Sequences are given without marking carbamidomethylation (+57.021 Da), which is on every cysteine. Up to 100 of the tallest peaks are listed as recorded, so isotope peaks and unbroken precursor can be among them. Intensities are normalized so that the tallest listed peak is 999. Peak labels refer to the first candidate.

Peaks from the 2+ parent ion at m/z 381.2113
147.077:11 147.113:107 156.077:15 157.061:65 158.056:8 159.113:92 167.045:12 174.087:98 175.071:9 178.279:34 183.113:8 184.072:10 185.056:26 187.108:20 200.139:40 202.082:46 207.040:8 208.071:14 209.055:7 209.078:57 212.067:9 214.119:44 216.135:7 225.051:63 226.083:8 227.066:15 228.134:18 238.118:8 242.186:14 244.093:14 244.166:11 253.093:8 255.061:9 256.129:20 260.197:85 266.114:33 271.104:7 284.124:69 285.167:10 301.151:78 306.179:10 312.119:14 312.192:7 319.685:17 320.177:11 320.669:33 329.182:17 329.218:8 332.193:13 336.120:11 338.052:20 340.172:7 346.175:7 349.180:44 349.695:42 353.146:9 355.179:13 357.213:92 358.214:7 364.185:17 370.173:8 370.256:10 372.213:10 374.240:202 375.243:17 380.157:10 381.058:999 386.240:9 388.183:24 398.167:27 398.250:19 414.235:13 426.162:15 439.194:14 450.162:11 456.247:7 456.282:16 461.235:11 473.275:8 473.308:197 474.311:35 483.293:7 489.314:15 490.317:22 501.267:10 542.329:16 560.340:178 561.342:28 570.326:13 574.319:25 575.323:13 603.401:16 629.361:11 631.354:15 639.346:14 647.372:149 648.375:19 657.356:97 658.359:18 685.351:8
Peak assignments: 147.11 y1 +K; 260.20 y2 +L; 374.24 y3 +N; 473.31 y4 +V; 560.34 y5 +S; 647.37 y6 +S; 202.08 b2 +NS; 388.18 b4 +SV; 242.19 y2-H2O; 357.21 y3-NH3; 456.28 y4-NH3; 542.33 y5-H2O; 629.36 y6-H2O; 184.07 b2-H2O; 185.06 b2-NH3; 271.10 b3-H2O; 370.17 b4-H2O; 174.09 a2; 147.08 internal SS-CO; 157.06 internal SS-H2O; 159.11 internal SV-CO; 175.07 internal SS; 187.11 internal SV; 200.14 internal NL-CO; 214.12 internal VN; 228.13 internal NL; 301.15 internal SVN; 414.24 internal SVNL; 358.21 y3-NH3 M+1; 375.24 y3 M+1; 474.31 y4 M+1; 561.34 y5 M+1; 648.38 y6 M+1
Likeliest peptide: NSSVNLK (prob. 0.99)
Mods: none | Chemical formula: C31H56N10O12 | Explained intensity: 45% | Bonds covered: 6 of 6

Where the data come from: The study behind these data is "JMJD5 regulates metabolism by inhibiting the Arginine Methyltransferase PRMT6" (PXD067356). The study's record names Homo sapiens and Mus musculus. Conditions of this sample: genotype: JMJD5 catalytically dead mutant. Peptides were generated by digestion with trypsin. Spectra were acquired by HCD fragmentation; the instrument was Orbitrap Fusion Lumos.